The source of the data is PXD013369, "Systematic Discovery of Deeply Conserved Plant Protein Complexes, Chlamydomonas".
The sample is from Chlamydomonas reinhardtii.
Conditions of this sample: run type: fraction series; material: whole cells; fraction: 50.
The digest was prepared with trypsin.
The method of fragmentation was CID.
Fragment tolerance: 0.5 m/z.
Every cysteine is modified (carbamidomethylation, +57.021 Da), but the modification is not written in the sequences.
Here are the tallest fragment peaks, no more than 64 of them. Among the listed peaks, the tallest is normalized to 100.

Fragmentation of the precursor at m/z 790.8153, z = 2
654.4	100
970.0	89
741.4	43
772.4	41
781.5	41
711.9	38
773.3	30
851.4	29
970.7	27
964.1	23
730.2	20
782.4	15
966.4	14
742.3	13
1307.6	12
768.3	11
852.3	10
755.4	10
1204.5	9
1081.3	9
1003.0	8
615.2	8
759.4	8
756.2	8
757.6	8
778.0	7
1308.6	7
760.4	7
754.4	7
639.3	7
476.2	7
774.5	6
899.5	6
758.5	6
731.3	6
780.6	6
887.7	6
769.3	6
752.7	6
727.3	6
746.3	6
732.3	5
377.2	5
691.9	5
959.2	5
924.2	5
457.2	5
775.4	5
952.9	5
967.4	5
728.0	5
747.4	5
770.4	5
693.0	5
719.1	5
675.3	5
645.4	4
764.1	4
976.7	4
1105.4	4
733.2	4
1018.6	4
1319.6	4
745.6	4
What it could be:
#1 GTDPEDDPDYVDDK [firm]
Modifications: none
Elemental formula: C65H93N15O31
Monoisotopic mass: 1579.6162 Da
Intensity explained: 41%
Bond coverage: 10 of 13
Source protein: Uncharacterized protein (CHLRE_10g421300v5, A0A2K3D970)
Species: Chlamydomonas reinhardtii
Precursor neutral mass: 1579.616 Da
Peaks accounted for:
377.2 → y3
476.2 → y4
615.2 → b6
639.3 → y5
654.4 → y11++
711.9 → y12++
730.2 → b7
731.3 → b7 isotope
754.4 → y6
781.5 → precursor-H2O++
851.4 → y7
852.3 → y7 isotope
966.4 → y8
967.4 → y8 isotope
1081.3 → y9
1105.4 → b10
1204.5 → b11
1307.6 → y11
1308.6 → y11 isotope
1319.6 → b12